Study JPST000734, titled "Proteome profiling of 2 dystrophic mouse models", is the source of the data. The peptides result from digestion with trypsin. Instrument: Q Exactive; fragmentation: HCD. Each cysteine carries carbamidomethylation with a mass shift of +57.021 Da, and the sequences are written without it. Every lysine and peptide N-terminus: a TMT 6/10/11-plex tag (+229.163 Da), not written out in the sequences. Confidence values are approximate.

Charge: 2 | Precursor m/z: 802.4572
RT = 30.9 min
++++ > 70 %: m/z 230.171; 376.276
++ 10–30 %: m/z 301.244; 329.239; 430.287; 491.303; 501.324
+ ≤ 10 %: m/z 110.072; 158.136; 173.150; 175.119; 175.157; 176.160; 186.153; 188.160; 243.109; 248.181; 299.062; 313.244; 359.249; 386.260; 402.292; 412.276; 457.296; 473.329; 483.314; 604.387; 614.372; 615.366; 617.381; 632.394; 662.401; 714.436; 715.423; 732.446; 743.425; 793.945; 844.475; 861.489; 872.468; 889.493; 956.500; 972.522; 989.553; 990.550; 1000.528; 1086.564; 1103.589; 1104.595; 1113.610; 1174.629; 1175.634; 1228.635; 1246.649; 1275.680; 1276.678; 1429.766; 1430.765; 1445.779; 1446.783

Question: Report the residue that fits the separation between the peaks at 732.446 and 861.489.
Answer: Spacing 129.043 -> glutamate (E), residue mass 129.043.

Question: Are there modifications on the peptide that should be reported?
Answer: Nope.

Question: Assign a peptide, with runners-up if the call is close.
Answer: VTANQEQIDK, probability 0.99

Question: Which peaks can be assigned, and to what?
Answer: 230.171 is whole tag | 243.109 is internal-NQ | 301.244 is a1+ | 329.239 is b1+ | 359.249 is y1-NH3+ | 376.276 is y1+ | 402.292 is a2+ | 412.276 is b2-H2O+ | 430.287 is b2+ | 473.329 is a3+ | 483.314 is b3-H2O+ | 491.303 is y2+ | 501.324 is b3+ | 604.387 is y3+ | 615.366 is b4+ | 714.436 is y4-H2O+ | 715.423 is y4-NH3+ | 732.446 is y4+ | 743.425 is b5+ | 793.945 is precursor-NH3++ | 844.475 is a6+ | 861.489 is y5+ | 872.468 is b6+ | 972.522 is y6-NH3+ | 989.553 is y6+ | 990.550 is y6+ M+1 | 1000.528 is b7+ | 1086.564 is y7-NH3+ | 1103.589 is y7+ | 1104.595 is y7+ M+1 | 1113.610 is b8+ | 1174.629 is y8+ | 1228.635 is b9+ | 1275.680 is y9+ | 1276.678 is y9+ M+1